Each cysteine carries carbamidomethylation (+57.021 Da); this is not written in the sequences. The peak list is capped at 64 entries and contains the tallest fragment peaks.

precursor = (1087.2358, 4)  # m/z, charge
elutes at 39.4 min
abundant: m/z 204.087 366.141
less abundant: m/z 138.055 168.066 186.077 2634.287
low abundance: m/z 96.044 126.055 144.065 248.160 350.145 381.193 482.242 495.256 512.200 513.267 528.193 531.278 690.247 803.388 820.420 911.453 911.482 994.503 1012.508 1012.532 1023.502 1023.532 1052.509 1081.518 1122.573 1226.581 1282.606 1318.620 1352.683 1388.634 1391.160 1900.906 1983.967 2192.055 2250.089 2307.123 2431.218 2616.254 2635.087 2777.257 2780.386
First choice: SVGSLSPPWTPGSVCVPFVNDTK with an N-glycan of about 1915 Da, composition not settled - good, 90%
Interpreted peaks: 248.160 y2 | 820.420 y7 | 1900.906 y17 | 531.278 b6 | 911.453 b9 | 1012.508 b10 | 1352.683 b14 | 803.388 y7-NH3 | 513.267 b6-H2O | 138.055 HexNAc fragment oxonium | 144.065 HexNAc fragment oxonium | 168.066 HexNAc-2H2O oxonium | 186.077 HexNAc-H2O oxonium | 204.087 HexNAc oxonium | 366.141 HexHexNAc oxonium | 512.200 HexHexNAcFuc oxonium | 528.193 Hex2HexNAc oxonium | 2431.218 Y0 | 2634.287 Y1 | 381.193 internal PPW | 482.242 internal PPWT

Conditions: This sample is of Schistosoma haematobium origin. The sample: run type: fraction series; strain: Egyptian strain; extract: OFFGEL fraction, trypsin digest; fraction: 10. The digest was prepared with trypsin. Analysis was carried out on TripleTOF 5600.